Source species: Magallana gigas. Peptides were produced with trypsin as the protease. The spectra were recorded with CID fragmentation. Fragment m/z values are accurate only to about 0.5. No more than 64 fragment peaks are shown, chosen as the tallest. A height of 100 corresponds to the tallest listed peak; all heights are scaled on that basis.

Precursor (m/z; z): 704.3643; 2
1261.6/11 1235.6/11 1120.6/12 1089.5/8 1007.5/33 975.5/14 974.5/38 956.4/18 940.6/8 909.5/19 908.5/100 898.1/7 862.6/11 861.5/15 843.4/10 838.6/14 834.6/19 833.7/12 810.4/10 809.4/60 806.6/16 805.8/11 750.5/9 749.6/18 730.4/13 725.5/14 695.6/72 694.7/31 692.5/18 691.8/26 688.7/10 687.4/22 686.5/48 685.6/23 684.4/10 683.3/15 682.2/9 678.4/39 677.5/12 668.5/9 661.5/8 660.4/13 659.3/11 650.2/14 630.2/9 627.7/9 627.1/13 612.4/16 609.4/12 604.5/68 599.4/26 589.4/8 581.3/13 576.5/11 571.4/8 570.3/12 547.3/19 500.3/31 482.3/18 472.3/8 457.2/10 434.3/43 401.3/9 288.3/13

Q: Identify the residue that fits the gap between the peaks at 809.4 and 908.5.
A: Spacing 99.1 -> valine (V), residue mass 99.1.

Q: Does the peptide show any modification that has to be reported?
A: The answer is no.

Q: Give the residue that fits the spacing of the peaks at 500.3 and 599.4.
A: For a gap of 99.1, the match is valine (V), with residue mass 99.1.

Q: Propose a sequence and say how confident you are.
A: TADLVVMMLDATK - 0.99

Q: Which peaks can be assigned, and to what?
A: 288.3: b3, 401.3: b4, 434.3: y4, 472.3: a5, 482.3: b5-H2O, 500.3: b5, 547.3: y5, 581.3: b6-H2O, 599.4: b6, 678.4: y6, 695.6: prec-H2O^2, 730.4: b7, 809.4: y7, 810.4: y7 iso1, 843.4: b8-H2O, 861.5: b8, 862.6: b8 iso1, 908.5: y8, 909.5: y8 iso1, 974.5: b9, 975.5: b9 iso1, 1007.5: y9, 1089.5: b10, 1120.6: y10, 1235.6: y11, 1261.6: b12

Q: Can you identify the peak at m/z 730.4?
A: The annotation at m/z 730.4 is b7, which stands for the first 7 residues (TADLVVM), charge 1+.